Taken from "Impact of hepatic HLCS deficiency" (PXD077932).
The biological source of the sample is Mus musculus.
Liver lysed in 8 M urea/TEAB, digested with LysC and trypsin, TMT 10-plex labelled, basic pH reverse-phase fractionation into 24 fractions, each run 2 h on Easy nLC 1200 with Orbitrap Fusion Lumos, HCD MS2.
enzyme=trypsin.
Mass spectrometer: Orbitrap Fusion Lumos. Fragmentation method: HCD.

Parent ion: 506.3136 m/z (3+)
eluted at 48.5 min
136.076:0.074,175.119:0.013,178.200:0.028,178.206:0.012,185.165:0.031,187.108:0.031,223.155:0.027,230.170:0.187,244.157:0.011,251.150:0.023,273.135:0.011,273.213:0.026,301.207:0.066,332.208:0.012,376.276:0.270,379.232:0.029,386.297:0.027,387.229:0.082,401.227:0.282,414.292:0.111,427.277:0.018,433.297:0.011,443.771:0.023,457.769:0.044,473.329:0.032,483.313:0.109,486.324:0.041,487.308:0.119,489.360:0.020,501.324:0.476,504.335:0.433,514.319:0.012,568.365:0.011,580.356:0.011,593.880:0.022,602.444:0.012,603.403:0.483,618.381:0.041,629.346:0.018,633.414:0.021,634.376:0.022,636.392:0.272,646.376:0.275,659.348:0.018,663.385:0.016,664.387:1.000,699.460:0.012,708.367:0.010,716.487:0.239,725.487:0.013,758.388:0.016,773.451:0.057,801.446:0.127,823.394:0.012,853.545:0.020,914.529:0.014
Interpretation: (+229.16)-AISYHLVQK(+229.16), probability 0.99
Modified residues: a TMT 6/10/11-plex tag on the N-terminus and a TMT 6/10/11-plex tag on K9
Monoisotopic mass: 1515.9179 Da
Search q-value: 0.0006
From protein: FAST kinase domain-containing protein 4 (Tbrg4, Q91YM4)
Position in protein: 276-284
Taxon: Mus musculus
Observed mass: 1515.919 Da
Residues the ladder does not order: none
Marked peaks: 136.076 is immonium Y, 223.155 is internal HL-CO, 230.170 is whole tag, 244.157 is y(2)-NH3++, 251.150 is internal HL, 273.213 is a(1)+, 301.207 is b(1)+, 376.276 is y(1)+, 386.297 is a(2)+, 401.227 is b(5)++, 414.292 is b(2)+, 427.277 is y(5)++, 457.769 is b(6)++, 473.329 is a(3)+, 483.313 is b(3)-H2O+, 486.324 is y(2)-H2O+, 487.308 is y(2)-NH3+, 501.324 is b(3)+, 504.335 is y(2)+, 603.403 is y(3)+, 636.392 is a(4)+, 646.376 is b(4)-H2O+, 664.387 is b(4)+, 699.460 is y(4)-NH3+, 716.487 is y(4)+, 773.451 is a(5)+, 801.446 is b(5)+, 853.545 is y(5)+, 914.529 is b(6)+